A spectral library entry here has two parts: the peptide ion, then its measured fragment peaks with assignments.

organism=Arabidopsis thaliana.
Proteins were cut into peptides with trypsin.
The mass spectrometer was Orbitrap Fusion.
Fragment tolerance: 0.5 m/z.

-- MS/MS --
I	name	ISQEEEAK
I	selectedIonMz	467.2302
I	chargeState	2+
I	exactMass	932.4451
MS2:
(129.12) 0.249 = y1-H2O
(130.07) 0.083
(147.12) 0.136 = y1
(154.97) 0.189
(157.08) 0.110
(158.11) 0.075
(159.07) 0.197
(173.02) 0.129
(175.02) 0.191
(183.14) 0.219 = b2-H2O
(187.13) 0.111
(193.04) 0.085
(199.20) 0.083
(200.12) 0.851 = y2-H2O
(201.10) 0.096
(202.87) 0.111
(216.94) 0.104
(218.17) 0.420 = y2
(228.08) 0.166
(273.18) 0.107
(295.21) 0.080
(296.20) 0.084
(305.11) 0.079
(308.25) 0.076
(329.21) 0.143 = b3
(331.94) 0.081
(339.20) 0.112
(344.28) 0.124
(347.32) 0.154 = y3
(360.16) 0.092
(388.08) 0.087
(397.29) 0.080
(420.18) 0.113
(424.32) 0.160
(425.21) 0.198
(429.22) 0.081
(432.43) 0.078
(441.24) 0.117 = b4-NH3
(449.23) 0.079
(450.26) 0.186
(455.41) 0.090
(457.81) 0.100
(472.31) 0.160
(489.25) 0.143
(490.35) 0.306
(500.60) 0.082
(537.38) 0.104
(538.32) 0.137
(542.28) 0.113
(561.56) 0.083
(605.24) 0.483 = y5
(606.34) 0.109 = y5 iso1
(607.29) 0.100
(688.24) 0.085
(705.57) 0.086
(706.33) 1.000
(707.37) 0.328
(716.40) 0.100 = b6
(739.43) 0.082
(740.45) 0.235
(741.35) 0.112
(811.50) 0.102
(819.44) 0.110
(829.43) 0.195
Certainty: 0.90

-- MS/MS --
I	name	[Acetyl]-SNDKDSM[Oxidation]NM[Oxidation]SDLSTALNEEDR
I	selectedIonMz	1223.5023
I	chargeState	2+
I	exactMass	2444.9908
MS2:
(175.10) 0.098 = y1
(226.26) 0.094
(341.13) 0.082 = b3-H2O
(419.26) 0.103 = y3
(525.51) 0.125
(548.28) 0.119 = y4
(602.24) 0.227 = b5
(603.15) 0.106 = b5 iso1
(662.27) 0.251 = y5
(689.22) 0.086 = b6
(691.66) 0.087
(775.49) 0.232 = y6
(776.58) 0.089 = y6 iso1
(825.54) 0.118
(835.81) 0.153
(842.54) 1.000
(843.59) 0.481
(844.49) 0.156
(845.47) 0.108
(846.40) 0.229 = y7
(847.37) 0.105 = y7 iso1
(848.39) 0.097
(853.51) 0.104
(947.49) 0.160 = y8
(948.41) 0.120 = y8 iso1
(962.56) 0.095
(964.52) 0.188
(981.22) 0.078
(1021.28) 0.078
(1033.52) 0.083
(1034.51) 0.332 = y9
(1035.54) 0.174 = y9 iso1
(1039.53) 0.112
(1077.62) 0.307
(1086.90) 0.128
(1094.94) 0.154
(1113.72) 0.169
(1147.61) 0.356 = y10
(1148.59) 0.264 = y10 iso1
(1151.30) 0.298
(1156.50) 0.137
(1160.08) 0.541
(1169.88) 0.088
(1174.22) 0.158
(1182.85) 0.387
(1183.77) 0.306
(1184.60) 0.088
(1191.38) 0.405
(1192.05) 0.892
(1196.78) 0.081
(1205.70) 0.197
(1206.74) 0.149
(1214.89) 0.249
(1215.61) 0.119
(1262.40) 0.269
(1263.83) 0.097
(1295.25) 0.114
(1299.54) 0.152 = b11
(1346.61) 0.078
(1349.66) 0.110 = y12
(1357.56) 0.095
(1467.48) 0.087
(1547.73) 0.104
(1611.69) 0.084
Certainty: 0.99

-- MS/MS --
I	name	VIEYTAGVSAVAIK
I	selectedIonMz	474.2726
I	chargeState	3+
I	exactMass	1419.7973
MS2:
(129.09) 0.224 = y1-H2O
(130.12) 0.100
(136.09) 0.192 = Imm-Y
(147.11) 0.130 = y1
(159.03) 0.094
(171.08) 0.154
(185.11) 0.228 = a2
(187.14) 0.103
(201.09) 0.186
(213.12) 0.230 = b2
(215.26) 0.126
(229.09) 0.097
(242.24) 0.123
(243.17) 0.117
(244.17) 0.094
(247.08) 0.134
(258.14) 0.265
(260.21) 0.228 = y2
(265.17) 0.146
(275.20) 0.176
(294.82) 0.121
(297.09) 0.120
(311.17) 0.122
(329.15) 0.480
(330.18) 0.136
(331.22) 0.210 = y3
(342.19) 0.200 = b3
(358.06) 0.150
(369.34) 0.090
(376.22) 0.205
(385.19) 0.094
(388.20) 0.147
(389.24) 0.098
(391.67) 0.097
(394.17) 0.132
(401.22) 0.103
(414.20) 0.105
(424.97) 0.130
(429.25) 0.132
(430.33) 0.388 = y4
(439.67) 0.087
(442.12) 0.086
(447.14) 0.145
(451.54) 0.148
(456.23) 0.155
(457.21) 0.123
(465.28) 0.103
(500.28) 0.091
(501.33) 0.162 = y5
(504.23) 0.127
(517.25) 0.238
(518.38) 0.247
(561.32) 0.088
(571.13) 0.098
(587.31) 0.090
(588.37) 1.000 = y6
(589.28) 0.183 = y6 iso1
(603.31) 0.092
(605.27) 0.091
(631.28) 0.123
(687.52) 0.106 = y7
(719.36) 0.088
(744.51) 0.179 = y8
(916.71) 0.119
Certainty: 0.99

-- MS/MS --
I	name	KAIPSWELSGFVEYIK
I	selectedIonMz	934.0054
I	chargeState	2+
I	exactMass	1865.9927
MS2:
(129.16) 0.309 = y1-H2O
(136.04) 0.197 = Imm-Y
(147.16) 0.196 = y1
(197.08) 0.186
(260.20) 0.197 = y2
(262.13) 0.199
(285.17) 0.261 = a3
(295.31) 0.510 = b3-H2O
(296.23) 0.203
(313.23) 0.663 = b3
(314.27) 0.243
(423.13) 0.205 = y3
(437.26) 0.220
(500.21) 0.216
(534.12) 0.261
(552.43) 0.300 = y4
(571.22) 0.730
(572.37) 0.312
(573.29) 0.187
(595.40) 0.226
(614.43) 0.174
(658.97) 0.181
(677.05) 0.204 = y11-H2O 2+
(683.48) 0.215 = b6
(742.33) 0.262
(760.35) 0.261
(761.20) 0.328
(762.25) 0.324
(763.34) 0.906
(777.87) 0.466 = y13 2+
(779.45) 0.183
(781.35) 0.186 = y6-NH3
(812.30) 0.181 = b7
(839.46) 0.213
(855.41) 0.202 = y7
(856.28) 0.179
(905.38) 0.248
(925.35) 0.173
(936.31) 0.206
(942.50) 0.313 = y8
(943.46) 0.219 = y8 iso1
(974.62) 0.251
(985.06) 0.195
(986.02) 0.245
(993.37) 0.180
(995.75) 0.197
(1003.44) 0.226
(1005.54) 0.176
(1045.52) 0.183
(1055.63) 0.334 = y9
(1056.72) 0.246 = y9 iso1
(1065.21) 0.196
(1128.81) 0.268
(1132.70) 0.365
(1133.65) 0.226
(1184.61) 0.374 = y10
(1295.64) 0.190
(1371.71) 0.208
(1429.51) 0.192
(1457.66) 0.203 = y12
(1458.71) 0.280
(1554.78) 0.700 = y13
(1555.81) 1.000
(1556.86) 0.379
Certainty: 0.99

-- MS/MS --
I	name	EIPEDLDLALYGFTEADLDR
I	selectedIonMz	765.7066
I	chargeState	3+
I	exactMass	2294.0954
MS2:
(136.03) 0.320 = Imm-Y
(175.05) 0.123 = y1
(200.99) 0.058
(215.09) 0.213 = a2
(227.16) 0.066
(341.96) 0.186
(343.10) 0.055
(360.18) 0.059
(403.26) 0.166 = y3
(413.24) 0.060
(427.21) 0.059
(437.18) 0.057
(438.28) 0.071
(439.48) 0.071
(451.20) 0.132 = b4-H2O
(455.28) 0.112
(518.28) 0.104 = y4
(524.33) 0.077
(526.31) 0.060
(552.31) 0.086
(570.23) 0.405
(571.27) 0.132
(587.45) 0.055
(589.28) 0.254 = y5
(590.27) 0.124 = y5 iso1
(594.34) 0.074
(595.21) 0.059
(614.43) 0.071
(620.42) 0.055
(641.28) 0.074 = y11-H2O 2+
(655.24) 0.061
(665.47) 0.074 = b12 2+
(683.39) 0.184
(718.34) 0.229 = y6
(719.32) 0.088 = y6 iso1
(736.32) 0.057
(754.29) 0.349
(755.40) 0.102
(794.44) 0.072 = b7-H2O
(812.32) 0.075 = b7
(819.37) 0.459 = y7
(820.45) 0.163 = y7 iso1
(839.47) 0.056
(867.47) 0.199
(868.40) 0.082
(925.36) 0.063 = b8
(966.48) 0.289 = y8
(967.49) 0.136 = y8 iso1
(978.53) 0.068
(996.45) 0.178 = b9
(997.55) 0.086 = b9 iso1
(1005.50) 0.099 = y9-H2O
(1006.38) 0.072 = y9-H2O iso1
(1023.47) 1.000 = y9
(1024.45) 0.395 = y9 iso1
(1025.52) 0.093
(1110.53) 0.056
(1168.62) 0.058 = y10-H2O
(1169.66) 0.056
(1186.55) 0.498 = y10
(1187.60) 0.208 = y10 iso1
(1188.60) 0.108
(1299.70) 0.083 = y11
(1300.60) 0.056 = y11 iso1
Certainty: 0.99